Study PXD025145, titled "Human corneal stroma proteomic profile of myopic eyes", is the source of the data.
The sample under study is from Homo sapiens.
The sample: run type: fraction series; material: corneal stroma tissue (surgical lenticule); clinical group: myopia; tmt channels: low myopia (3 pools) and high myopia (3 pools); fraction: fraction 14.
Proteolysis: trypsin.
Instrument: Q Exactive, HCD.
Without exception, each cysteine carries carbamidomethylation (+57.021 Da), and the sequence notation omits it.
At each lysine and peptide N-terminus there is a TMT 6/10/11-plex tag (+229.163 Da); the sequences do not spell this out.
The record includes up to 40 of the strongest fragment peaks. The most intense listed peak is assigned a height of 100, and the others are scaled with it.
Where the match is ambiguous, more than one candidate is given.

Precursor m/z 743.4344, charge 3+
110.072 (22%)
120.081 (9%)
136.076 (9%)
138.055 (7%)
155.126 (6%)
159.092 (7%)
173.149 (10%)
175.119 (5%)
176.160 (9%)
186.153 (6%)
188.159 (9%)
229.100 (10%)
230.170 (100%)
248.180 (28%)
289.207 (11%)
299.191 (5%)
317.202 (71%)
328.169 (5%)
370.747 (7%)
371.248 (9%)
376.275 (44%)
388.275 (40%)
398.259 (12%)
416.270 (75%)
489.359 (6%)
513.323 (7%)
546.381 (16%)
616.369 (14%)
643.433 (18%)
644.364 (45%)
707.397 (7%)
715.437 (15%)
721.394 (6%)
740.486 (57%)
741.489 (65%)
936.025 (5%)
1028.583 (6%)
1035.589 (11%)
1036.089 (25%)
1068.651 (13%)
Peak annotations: y1 +K 376.275 | y2 +L 489.359 | y3 +G 546.381 | b9²⁺ 721.394 | imm. F 120.081 | tag ion 230.170
Candidate peptides:
* KGGSFQLNELQGLK + a sodium ion in place of a proton (+21.982 Da) (site open) 0.40
Observed mass: 2227.281 Da